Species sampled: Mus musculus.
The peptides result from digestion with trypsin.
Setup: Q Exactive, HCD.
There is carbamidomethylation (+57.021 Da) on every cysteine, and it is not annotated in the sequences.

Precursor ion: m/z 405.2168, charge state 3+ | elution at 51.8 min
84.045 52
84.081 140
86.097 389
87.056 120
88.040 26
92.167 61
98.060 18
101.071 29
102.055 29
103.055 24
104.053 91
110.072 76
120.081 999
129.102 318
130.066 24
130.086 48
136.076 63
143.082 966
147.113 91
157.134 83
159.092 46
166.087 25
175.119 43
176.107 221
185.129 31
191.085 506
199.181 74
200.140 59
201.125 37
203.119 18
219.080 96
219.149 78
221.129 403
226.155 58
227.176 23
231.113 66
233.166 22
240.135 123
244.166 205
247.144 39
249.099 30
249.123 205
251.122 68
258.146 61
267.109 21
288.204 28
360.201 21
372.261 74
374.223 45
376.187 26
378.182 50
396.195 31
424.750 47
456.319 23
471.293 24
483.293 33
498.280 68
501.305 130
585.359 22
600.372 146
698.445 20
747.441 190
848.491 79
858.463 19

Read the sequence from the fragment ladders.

The neutral mass calculated from the precursor m/z 405.2168 and charge 3+ is 1212.629 Da.

y ladder from the C-terminus, baseline water + proton = 19.018:
y1 147.113: +128.095 = K
y2 244.166: +97.053 = P
y3 372.261: +128.095 = K
y4 501.305: +129.044 = E
y5 600.372: +99.067 = V
y6 747.441: +147.069 = F
y7 848.491: +101.050 = T
Intact peptide (MH+) less the final y ion: 365.14 = a gap (residues unknown)

These singly charged ions give only part of the sequence: <365.14>TFVEKPK.

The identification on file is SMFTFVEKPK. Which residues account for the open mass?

365.14 = SMF (calculated 365.141)
Whole peptide: calculated 1212.621 Da, measured 1212.629.

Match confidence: 0.99
Marked peaks: {"84.045": "imm E-18", "84.081": "imm K-17", "102.055": "imm E", "104.053": "imm M", "120.081": "imm F", "129.102": "y1-18", "130.086": "y1-17", "147.113": "y1", "191.085": "a2", "219.080": "b2", "226.155": "y2-18", "244.166": "y2", "372.261": "y3", "374.223": "y6(2+)", "376.187": "int(FVE)", "378.182": "int(FTF-18)", "396.195": "int(FTF)", "424.750": "y7(2+)", "483.293": "y4-18", "498.280": "y8(2+)", "501.305": "y4", "600.372": "y5", "747.441": "y6", "848.491": "y7"}